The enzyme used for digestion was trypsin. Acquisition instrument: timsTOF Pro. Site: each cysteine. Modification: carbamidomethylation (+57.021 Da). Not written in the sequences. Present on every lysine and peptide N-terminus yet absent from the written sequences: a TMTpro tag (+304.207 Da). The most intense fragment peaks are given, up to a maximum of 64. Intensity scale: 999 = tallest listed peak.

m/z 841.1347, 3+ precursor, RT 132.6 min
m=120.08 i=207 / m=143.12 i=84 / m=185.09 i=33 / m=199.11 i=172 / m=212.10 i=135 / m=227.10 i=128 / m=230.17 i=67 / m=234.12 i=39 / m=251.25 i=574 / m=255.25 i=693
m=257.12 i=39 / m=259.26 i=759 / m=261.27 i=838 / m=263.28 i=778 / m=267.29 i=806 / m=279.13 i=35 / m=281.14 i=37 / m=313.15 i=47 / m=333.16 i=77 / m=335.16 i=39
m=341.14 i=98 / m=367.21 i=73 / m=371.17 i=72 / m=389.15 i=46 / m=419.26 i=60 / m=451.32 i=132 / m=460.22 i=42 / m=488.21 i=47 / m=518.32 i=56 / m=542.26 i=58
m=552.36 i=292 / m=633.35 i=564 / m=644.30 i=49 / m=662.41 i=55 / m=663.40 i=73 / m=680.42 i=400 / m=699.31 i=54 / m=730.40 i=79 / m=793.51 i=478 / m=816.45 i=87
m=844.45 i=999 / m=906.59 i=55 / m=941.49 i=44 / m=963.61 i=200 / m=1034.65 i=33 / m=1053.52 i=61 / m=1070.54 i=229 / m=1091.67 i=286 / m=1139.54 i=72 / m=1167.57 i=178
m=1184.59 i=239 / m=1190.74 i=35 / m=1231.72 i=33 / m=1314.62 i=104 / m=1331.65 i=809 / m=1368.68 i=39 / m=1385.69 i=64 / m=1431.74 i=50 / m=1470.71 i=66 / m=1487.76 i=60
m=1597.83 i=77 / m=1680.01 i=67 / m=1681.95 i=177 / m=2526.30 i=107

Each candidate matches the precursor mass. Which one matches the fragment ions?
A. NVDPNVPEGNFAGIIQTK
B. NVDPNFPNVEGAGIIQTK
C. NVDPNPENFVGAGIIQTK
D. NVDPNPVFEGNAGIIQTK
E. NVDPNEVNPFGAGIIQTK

Choose C, NVDPNPENFVGAGIIQTK. Matched ions (b and y): 13 for A, 14 for B, 19 for C, 14 for D and 14 for E.

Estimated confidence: 99%
Peak labels:
imm F: 120.08
int PE-28: 199.11
int PN: 212.10
int PE: 227.10
int NPE: 341.14
b1: 419.26
y1: 451.32
int PENF: 488.21
b2: 518.32
y2: 552.36
b3: 633.35
int PENFVG: 644.30
y3-18: 662.41
y3-17: 663.40
y3: 680.42
int PNPENF: 699.31
b4: 730.40
y4: 793.51
a5: 816.45
b5: 844.45
y5: 906.59
b6: 941.49
y6: 963.61
y7: 1034.65
b7-17: 1053.52
b7: 1070.54
y8: 1091.67
b8: 1184.59
y9: 1190.74
b9-17: 1314.62
b9: 1331.65
b11-17: 1470.71
b11: 1487.76